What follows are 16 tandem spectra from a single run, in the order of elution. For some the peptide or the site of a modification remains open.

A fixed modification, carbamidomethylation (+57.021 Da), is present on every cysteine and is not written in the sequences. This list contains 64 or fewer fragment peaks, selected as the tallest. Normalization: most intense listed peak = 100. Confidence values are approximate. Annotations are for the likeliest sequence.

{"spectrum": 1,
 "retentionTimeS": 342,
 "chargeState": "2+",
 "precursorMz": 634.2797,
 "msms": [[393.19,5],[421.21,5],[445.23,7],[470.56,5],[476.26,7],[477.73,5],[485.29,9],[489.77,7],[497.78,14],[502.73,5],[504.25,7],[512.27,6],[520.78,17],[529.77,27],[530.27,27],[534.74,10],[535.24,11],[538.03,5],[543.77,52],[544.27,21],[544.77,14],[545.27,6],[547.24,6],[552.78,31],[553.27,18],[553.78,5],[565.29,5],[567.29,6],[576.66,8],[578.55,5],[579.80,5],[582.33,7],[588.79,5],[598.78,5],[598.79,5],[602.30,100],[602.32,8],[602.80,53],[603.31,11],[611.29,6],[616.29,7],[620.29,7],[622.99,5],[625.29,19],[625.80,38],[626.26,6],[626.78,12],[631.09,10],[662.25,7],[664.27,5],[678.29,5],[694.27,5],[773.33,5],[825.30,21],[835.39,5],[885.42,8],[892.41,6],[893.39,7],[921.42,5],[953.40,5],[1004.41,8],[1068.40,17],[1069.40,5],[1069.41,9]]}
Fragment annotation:
547.24 → y5
678.29 → y6 +M
825.30 → y7 +M(ox)
953.40 → y8 +K
1068.40 → y9 +D
835.39 → b7
892.41 → b8 +G
543.77 → b10++ +GH
530.27 → y5-NH3
625.29 → parent-H2O++
Candidate: AKDKM(ox)MNGGHY (confidence 0.50); or AKDKMM(ox)NGGHY (confidence 0.50)
Positional isomers that this scan does not fully resolve.

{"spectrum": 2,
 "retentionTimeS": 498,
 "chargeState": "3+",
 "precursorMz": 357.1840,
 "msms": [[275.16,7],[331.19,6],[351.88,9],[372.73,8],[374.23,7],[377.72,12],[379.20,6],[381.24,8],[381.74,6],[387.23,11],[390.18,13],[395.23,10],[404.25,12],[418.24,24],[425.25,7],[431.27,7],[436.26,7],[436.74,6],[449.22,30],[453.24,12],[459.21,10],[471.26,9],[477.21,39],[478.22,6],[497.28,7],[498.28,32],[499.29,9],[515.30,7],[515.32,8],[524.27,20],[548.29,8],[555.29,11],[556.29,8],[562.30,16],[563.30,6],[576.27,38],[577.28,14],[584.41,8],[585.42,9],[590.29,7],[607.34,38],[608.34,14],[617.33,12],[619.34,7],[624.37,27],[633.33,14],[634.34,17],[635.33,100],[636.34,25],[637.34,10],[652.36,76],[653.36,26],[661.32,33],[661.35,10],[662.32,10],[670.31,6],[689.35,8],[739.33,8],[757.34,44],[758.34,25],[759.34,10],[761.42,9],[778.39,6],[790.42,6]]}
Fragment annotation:
418.24 → y3 +HVY
555.29 → y4 +H
670.31 → y5 +D
757.34 → y6 +S
379.20 → y6++
471.26 → y8++ +AL
515.32 → b5
652.36 → b6 +H
395.23 → b7++ +H
497.28 → b5-H2O
653.36 → b6 iso1
758.34 → y6 iso1
Candidate: KALSDHHVY (confidence 0.99)
Bond coverage: 6 of 8
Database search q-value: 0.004

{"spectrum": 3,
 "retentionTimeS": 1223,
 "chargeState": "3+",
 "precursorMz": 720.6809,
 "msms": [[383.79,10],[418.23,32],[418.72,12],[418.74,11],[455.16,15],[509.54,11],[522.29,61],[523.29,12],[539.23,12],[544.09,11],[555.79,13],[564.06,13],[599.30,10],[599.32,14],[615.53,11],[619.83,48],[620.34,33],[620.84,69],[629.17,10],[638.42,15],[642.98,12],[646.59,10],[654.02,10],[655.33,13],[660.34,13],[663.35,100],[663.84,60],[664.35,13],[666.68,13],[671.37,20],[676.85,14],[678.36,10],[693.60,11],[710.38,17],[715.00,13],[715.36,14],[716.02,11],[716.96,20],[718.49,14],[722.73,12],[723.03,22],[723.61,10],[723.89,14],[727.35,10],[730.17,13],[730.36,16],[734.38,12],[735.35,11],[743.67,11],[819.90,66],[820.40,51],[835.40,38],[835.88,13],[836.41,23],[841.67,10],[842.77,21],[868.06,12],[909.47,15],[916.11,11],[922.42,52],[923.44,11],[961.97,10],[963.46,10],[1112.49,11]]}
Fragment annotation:
522.29 → y4
835.40 → y7 +PTD
418.23 → y7++
922.42 → y8 +S
599.32 → y10++ +FK
620.34 → b5
963.46 → b8 +DLD
555.79 → b9++ +F
619.83 → b10++ +K
663.35 → b11++ +S
819.90 → b14++ +PTD
715.00 → parent-H2O+++
523.29 → y4 iso1
923.44 → y8 iso1
Candidate: RDGKYDLDFKSPTDPSRY (confidence 0.99)
Bond coverage: 6 of 17
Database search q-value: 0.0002

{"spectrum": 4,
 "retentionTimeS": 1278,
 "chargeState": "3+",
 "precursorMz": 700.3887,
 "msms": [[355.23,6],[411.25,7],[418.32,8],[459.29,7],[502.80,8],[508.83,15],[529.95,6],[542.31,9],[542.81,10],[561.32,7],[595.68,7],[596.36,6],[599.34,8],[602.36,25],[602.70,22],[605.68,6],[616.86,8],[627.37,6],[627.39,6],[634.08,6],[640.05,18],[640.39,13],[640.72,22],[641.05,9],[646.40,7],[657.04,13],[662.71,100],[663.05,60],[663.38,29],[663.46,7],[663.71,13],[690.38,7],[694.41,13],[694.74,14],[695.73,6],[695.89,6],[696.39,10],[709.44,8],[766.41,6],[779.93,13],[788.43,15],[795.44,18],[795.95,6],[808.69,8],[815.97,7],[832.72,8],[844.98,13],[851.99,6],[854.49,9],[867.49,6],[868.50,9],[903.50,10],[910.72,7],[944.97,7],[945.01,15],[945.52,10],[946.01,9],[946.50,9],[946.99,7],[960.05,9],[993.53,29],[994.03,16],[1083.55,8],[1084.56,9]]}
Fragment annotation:
411.25 → y3 +TKY
867.49 → y8
1083.55 → y10 +SE
542.31 → y10++
627.37 → y12++ +AV
851.99 → y16++
945.01 → y18++ +GE
993.53 → y19++ +P
662.71 → y19+++
459.29 → b9++
508.83 → b10++ +V
616.86 → b12++ +SE
844.98 → b17++
795.44 → y15++ or b16++
694.74 → parent-H2O+++
Candidate: LPGELAKHAVSEGTKAVTKY (confidence 0.99)
Bond coverage: 8 of 19
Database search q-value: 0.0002

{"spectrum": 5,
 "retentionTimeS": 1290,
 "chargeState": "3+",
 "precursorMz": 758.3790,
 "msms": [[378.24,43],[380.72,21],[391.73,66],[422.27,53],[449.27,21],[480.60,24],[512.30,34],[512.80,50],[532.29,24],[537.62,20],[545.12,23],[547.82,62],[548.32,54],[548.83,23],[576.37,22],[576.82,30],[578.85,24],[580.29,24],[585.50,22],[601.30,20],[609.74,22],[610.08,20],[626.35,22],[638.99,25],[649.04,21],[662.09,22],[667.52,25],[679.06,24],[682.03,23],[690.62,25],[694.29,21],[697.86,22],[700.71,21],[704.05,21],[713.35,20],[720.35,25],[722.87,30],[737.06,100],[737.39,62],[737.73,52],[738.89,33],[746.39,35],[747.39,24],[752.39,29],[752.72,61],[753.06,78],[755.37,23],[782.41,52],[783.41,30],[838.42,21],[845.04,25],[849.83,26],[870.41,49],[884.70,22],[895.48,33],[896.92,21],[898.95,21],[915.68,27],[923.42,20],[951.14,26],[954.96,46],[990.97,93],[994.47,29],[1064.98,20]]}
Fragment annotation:
422.27 → y4
994.47 → y9
746.39 → y14++
782.41 → b6
391.73 → b6++
895.48 → b7 +I
512.30 → b8++ +Q
547.82 → b9++ +A
576.37 → b10++ +G
720.35 → b12++ +QC
954.96 → b17++
990.97 → b18++ +A
752.72 → parent-H2O+++
783.41 → b6 iso1
Candidate: M(ox)REIVHIQAGQCGNQIGAKF (confidence 0.50); or M(ox)REIVHLQAGQCGNQIGAKF (confidence 0.50)
The sequence fits with Ile and with Leu.

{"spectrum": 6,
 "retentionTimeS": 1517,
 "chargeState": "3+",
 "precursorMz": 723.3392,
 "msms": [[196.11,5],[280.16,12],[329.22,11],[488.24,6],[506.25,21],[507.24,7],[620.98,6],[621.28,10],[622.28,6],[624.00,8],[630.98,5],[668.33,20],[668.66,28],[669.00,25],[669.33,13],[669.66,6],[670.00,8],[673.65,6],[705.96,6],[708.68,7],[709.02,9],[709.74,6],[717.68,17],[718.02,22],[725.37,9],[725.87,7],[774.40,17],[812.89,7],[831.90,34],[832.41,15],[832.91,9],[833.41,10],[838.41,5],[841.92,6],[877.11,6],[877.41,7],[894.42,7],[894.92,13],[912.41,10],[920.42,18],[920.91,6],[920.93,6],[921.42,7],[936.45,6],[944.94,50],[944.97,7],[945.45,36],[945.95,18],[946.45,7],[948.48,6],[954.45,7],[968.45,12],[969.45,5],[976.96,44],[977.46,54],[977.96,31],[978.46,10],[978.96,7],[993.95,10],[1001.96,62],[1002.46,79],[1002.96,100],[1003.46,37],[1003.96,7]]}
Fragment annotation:
280.16 → y2 +NF
506.25 → y4 +PE
621.28 → y5 +D
877.11 → y14++
920.42 → y15++ +S
977.46 → y16++ +L
329.22 → b3 +SQL
774.40 → b13++
831.90 → b14++ +D
944.94 → b16++ +PE
1002.46 → b17++ +N
668.66 → b17+++
488.24 → y4-H2O
717.68 → parent-H2O+++
507.24 → y4 iso1
Candidate: SQLSELHCDKLHVDPENF (confidence 0.90)
Bond coverage: 7 of 17
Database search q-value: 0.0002

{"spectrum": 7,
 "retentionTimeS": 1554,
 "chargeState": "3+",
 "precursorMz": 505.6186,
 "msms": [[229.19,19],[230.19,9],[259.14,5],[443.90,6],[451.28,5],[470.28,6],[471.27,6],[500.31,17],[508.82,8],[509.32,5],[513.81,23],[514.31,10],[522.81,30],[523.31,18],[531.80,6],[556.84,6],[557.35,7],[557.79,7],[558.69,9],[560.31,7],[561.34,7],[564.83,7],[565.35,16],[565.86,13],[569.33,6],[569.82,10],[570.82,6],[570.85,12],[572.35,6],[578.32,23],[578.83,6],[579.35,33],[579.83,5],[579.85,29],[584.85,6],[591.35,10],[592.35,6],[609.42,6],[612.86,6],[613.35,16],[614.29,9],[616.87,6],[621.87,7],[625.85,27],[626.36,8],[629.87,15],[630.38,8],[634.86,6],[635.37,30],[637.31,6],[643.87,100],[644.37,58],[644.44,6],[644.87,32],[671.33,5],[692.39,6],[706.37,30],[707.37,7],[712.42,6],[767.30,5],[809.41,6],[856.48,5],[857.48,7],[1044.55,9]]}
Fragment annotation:
229.19 → y2 +PL
572.35 → y5 +TIE
564.83 → y10++
259.14 → b3 +SGN
500.31 → b5 +KI
856.48 → b8 +KDL
1044.55 → b10 +ST
522.81 → b10++
579.35 → b11++ +I
643.87 → b12++ +E
692.39 → b13++ +P
513.81 → b10-H2O++
Candidate: SGNKIKDLSTIEPL (confidence 0.70); or SGNKLKDISTLEPL (confidence 0.25)
The sequence fits with Ile and with Leu.

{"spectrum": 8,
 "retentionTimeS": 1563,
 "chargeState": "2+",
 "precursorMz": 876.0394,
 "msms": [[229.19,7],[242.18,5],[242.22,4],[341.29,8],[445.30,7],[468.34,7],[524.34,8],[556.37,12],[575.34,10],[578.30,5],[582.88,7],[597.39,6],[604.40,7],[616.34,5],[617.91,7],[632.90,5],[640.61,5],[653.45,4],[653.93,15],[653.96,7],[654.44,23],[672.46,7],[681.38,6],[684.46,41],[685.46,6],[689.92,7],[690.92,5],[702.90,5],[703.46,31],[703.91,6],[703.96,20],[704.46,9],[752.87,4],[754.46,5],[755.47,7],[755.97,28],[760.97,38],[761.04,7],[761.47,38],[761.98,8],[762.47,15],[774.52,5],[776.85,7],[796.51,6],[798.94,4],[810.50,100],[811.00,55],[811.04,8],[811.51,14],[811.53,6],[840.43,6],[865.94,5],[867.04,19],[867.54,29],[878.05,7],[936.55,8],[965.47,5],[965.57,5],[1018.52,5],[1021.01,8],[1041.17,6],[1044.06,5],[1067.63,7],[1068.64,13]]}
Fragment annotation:
445.30 → y4
672.46 → y6 +KV
1067.63 → y10
242.18 → b2 +LK
341.29 → b3 +V
556.37 → b6 +GSA
684.46 → b7 +K
653.93 → b13++
703.46 → b14++ +V
760.97 → b15++ +D
654.44 → y6-H2O
468.34 → b5-NH3
867.04 → parent-H2O++
685.46 → b7 iso1
Candidate: LKVGSAKPGLQKVVDVL (confidence 0.99)
Bond coverage: 8 of 16
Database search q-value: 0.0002

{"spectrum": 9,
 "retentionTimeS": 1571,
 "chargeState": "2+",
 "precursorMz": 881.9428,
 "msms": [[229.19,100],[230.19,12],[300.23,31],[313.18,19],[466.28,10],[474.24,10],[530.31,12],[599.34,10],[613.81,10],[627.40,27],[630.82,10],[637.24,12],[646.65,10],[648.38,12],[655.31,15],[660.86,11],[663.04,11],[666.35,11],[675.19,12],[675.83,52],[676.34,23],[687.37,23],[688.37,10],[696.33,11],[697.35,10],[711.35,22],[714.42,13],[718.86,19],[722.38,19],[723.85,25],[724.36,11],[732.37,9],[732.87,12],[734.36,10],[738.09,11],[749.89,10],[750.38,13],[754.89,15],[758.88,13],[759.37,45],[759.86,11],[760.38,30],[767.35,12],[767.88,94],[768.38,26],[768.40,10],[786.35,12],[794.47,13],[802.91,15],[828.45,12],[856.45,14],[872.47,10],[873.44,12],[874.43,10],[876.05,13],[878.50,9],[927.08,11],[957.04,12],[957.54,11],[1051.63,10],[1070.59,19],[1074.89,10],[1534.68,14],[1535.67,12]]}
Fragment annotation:
229.19 → y2 +PL
300.23 → y3 +A
687.37 → y6 +NCL
627.40 → b6
714.42 → b7 +S
675.83 → b12++
732.37 → b13++ +L
1534.68 → b14 +A
767.88 → b14++
872.47 → y8-NH3
696.33 → b7-H2O
856.45 → b8-H2O
957.54 → b9-H2O
599.34 → a6
688.37 → y6 iso1
1535.67 → b14 iso1
Candidate: KIISNASCTTNCLAPL (confidence 0.90)
Bond coverage: 6 of 15
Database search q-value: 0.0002

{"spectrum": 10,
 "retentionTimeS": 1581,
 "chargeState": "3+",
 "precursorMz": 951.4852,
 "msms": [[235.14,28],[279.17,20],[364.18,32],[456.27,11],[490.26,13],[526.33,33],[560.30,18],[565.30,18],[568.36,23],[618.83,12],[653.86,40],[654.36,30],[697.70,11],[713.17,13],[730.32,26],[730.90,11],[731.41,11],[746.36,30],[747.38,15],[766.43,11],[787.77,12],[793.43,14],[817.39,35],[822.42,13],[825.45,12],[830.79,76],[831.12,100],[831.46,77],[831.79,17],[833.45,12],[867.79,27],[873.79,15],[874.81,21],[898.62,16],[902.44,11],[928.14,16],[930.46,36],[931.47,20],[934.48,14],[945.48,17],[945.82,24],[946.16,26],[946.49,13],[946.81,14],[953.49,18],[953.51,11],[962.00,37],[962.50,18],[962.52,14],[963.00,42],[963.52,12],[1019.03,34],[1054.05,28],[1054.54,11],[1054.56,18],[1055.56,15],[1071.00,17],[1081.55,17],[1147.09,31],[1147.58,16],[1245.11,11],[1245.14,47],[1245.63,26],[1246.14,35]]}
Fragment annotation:
526.33 → y4
953.49 → y8
1081.55 → y9 +Q
653.86 → y11++ +PQ
962.00 → y18++
1019.03 → y19++ +I
1054.05 → y20++ +A
1147.09 → y21++ +W
1245.14 → y23++ +PV
830.79 → y23+++
928.14 → y25+++ +YE
235.14 → b2 +AY
364.18 → b3 +E
560.30 → b5 +PV
746.36 → b6 +W
817.39 → b7 +A
930.46 → b8 +I
822.42 → b16++ or b23+++
945.82 → parent-H2O+++
747.38 → b6 iso1
931.47 → b8 iso1
Candidate: AYEPVWAIGTGKTATPQQAQEVHEKL (confidence 0.90)
Bond coverage: 11 of 25
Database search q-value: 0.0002

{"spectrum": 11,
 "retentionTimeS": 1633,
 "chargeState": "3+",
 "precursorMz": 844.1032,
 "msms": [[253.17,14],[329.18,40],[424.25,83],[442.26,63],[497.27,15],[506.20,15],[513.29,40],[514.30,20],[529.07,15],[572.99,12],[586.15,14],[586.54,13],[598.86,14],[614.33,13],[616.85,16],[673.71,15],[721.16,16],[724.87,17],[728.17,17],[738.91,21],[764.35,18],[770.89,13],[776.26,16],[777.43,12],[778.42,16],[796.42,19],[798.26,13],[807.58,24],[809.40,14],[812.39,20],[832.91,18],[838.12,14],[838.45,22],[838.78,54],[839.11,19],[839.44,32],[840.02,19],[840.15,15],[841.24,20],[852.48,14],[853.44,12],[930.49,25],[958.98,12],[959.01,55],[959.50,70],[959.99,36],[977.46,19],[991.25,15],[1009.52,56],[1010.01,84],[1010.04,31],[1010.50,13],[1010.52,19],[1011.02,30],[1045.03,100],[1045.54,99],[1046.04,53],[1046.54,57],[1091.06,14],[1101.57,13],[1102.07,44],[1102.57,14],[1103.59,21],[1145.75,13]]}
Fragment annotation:
253.17 → y2 +AY
852.48 → y15++
930.49 → y17++ +GV
959.50 → y18++ +G
1010.01 → y19++ +T
673.71 → y19+++
1045.03 → y20++ +A
1102.07 → y21++ +I
329.18 → b3 +EAQ
442.26 → b4 +I
513.29 → b5 +A
614.33 → b6 +T
424.25 → b4-H2O
809.40 → b9-H2O
838.45 → parent-H2O+++
Candidate: EAQIATGGVIDPVHSHRVPVDVAY (confidence 0.90)
Bond coverage: 7 of 23
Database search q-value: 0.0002

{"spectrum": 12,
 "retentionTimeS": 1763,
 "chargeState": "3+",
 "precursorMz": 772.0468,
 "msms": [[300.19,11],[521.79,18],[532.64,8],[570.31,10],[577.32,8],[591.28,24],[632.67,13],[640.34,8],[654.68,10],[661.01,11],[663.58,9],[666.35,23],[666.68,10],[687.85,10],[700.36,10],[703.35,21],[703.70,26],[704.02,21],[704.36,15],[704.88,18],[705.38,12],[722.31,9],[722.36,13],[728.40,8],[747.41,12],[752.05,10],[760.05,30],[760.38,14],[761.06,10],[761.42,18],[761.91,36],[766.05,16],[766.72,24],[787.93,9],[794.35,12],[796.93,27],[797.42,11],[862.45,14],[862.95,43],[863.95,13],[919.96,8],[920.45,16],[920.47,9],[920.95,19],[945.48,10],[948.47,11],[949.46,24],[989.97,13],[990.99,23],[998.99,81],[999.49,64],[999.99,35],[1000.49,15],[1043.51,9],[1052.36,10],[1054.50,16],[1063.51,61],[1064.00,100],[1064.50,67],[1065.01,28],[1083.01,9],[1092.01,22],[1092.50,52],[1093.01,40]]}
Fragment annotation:
591.28 → y6
722.36 → y7 +M
1043.51 → y20++
1093.01 → y21++ +V
300.19 → b3 +EVA
1052.36 → b10
654.68 → b12++ +VR
761.42 → b14++ +TI
796.93 → b15++ +A
862.45 → b16++ +M
919.96 → b17++ +D
948.47 → b18++ +G
998.99 → b19++ +T
1064.00 → b20++ +E
1092.50 → b21++ +G
Candidate: EVAQHLGESTVRTIAMDGTEGL (confidence 0.99)
Bond coverage: 13 of 21
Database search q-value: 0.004

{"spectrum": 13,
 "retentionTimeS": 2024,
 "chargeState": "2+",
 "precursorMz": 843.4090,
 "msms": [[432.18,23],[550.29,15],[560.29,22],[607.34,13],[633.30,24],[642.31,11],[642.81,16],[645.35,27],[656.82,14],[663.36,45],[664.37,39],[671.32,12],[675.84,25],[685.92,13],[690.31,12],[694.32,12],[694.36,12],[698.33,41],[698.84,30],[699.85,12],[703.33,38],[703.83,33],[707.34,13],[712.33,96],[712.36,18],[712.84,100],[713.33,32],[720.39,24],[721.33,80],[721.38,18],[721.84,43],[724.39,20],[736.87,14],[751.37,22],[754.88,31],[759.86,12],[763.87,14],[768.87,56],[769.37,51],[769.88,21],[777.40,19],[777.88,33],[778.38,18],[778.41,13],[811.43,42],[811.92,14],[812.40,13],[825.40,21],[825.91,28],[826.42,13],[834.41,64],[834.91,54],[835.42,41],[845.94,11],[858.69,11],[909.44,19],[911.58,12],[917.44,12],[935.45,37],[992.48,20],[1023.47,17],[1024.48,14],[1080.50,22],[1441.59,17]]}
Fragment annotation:
607.34 → y6
694.32 → y7 +S
751.37 → y8 +G
909.44 → y10 +GT
1023.47 → y12 +GG
663.36 → b6
720.39 → b7 +G
777.40 → b8 +G
935.45 → b10 +GT
992.48 → b11 +G
642.31 → b14++ +SGM(ox)
1441.59 → b16 +GT
721.33 → b16++
777.88 → b17++ +L
645.35 → b6-H2O
703.33 → b7-NH3
917.44 → b10-H2O
550.29 → b5 or y5
1024.48 → y12 iso1
Candidate: (pyro)-QLTHSLGGGTGSGM(ox)GTLL (confidence 0.99)
Bond coverage: 9 of 17
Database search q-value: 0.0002

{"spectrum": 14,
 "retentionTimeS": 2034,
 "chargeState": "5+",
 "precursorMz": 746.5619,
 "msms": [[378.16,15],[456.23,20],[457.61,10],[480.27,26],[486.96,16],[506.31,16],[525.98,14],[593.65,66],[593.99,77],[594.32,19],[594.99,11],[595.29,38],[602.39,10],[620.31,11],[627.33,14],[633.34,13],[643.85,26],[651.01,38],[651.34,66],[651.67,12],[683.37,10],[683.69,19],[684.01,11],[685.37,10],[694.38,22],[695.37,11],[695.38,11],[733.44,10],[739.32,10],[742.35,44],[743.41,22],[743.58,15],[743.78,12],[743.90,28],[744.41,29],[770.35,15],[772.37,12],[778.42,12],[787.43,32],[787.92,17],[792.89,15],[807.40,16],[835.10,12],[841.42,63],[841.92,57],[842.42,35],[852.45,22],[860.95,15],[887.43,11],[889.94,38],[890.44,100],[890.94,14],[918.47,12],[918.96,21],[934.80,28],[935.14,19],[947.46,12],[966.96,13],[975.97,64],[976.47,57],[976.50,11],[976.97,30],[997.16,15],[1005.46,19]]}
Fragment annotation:
480.27 → y4
595.29 → y5 +D
742.35 → y6 +F
841.42 → y15++
889.94 → y16++ +P
947.46 → y17++ +D
643.85 → b12++
694.38 → b13++ +T
743.90 → b14++ +V
787.43 → b15++ +S
860.95 → b16++ +F
918.47 → b17++ +D
975.97 → b18++ +D
651.34 → b18+++
770.35 → b7-H2O
743.41 → y6 iso1
Candidate: TDRETGKLKGEATVSFDDPPSAKAAIDWFDGKEF (confidence 0.90)
Bond coverage: 11 of 33
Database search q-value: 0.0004

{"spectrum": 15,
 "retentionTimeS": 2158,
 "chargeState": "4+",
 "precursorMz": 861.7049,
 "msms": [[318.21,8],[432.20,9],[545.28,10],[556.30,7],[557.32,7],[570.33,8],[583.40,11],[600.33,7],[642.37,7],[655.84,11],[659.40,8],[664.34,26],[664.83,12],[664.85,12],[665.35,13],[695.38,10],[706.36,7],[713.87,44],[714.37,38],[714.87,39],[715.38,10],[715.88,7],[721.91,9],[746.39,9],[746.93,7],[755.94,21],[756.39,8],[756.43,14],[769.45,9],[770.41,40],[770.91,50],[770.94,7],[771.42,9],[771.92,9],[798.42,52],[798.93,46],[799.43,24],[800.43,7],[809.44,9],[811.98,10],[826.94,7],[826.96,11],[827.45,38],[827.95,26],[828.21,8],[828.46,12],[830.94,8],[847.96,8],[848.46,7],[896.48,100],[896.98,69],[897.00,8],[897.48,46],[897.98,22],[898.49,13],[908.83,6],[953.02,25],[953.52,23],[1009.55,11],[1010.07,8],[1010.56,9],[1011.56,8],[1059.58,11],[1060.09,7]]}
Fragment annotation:
798.42 → y16++
847.96 → y17++ +V
896.48 → y18++ +P
953.02 → y19++ +L
1059.58 → y21++ +VI
570.33 → b4
756.43 → b6 +AD
556.30 → b10++
664.34 → b12++ +SE
713.87 → b13++ +V
770.41 → b14++ +I
826.96 → b15++ +L
Candidate: YRHIADLAGNSEVILPVPAFNVINGGSHAGNKL (confidence 0.90)
Bond coverage: 9 of 32
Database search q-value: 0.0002

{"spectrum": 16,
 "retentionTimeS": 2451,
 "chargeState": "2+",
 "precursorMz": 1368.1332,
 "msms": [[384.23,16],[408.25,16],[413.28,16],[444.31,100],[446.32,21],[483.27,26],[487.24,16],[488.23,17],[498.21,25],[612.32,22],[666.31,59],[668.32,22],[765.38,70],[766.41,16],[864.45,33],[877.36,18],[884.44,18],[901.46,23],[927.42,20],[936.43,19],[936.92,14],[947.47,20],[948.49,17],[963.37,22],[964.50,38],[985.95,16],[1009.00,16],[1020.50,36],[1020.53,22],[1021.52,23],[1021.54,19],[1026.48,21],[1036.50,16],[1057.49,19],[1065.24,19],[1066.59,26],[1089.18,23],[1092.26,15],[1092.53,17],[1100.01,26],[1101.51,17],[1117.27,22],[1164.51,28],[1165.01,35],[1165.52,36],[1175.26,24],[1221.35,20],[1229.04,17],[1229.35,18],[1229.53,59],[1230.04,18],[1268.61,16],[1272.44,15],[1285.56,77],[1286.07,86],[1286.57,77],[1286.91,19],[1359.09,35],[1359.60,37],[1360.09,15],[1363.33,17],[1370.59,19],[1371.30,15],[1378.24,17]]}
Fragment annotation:
408.25 → y3 +ELF
666.31 → y5 +EE
765.38 → y6 +V
864.45 → y7 +V
963.37 → y8 +V
1020.50 → y9 +G
444.31 → b4
1057.49 → b9
1165.01 → b21++
1229.53 → b22++ +E
1286.07 → b23++ +L
1359.60 → parent-H2O++
766.41 → y6 iso1
Candidate: KTTIPEEEEEEEEAAGVVVEEELF (confidence 0.90)
Bond coverage: 10 of 23
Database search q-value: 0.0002

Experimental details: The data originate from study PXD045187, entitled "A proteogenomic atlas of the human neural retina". Taxon: Homo sapiens. Recorded for this sample: material: neural retina; clinical group: healthy (no visual impairment). Digestion was done with chymotrypsin. Recorded on timsTOF Pro 2. Expect fragment mass errors of up to 0.5 m/z.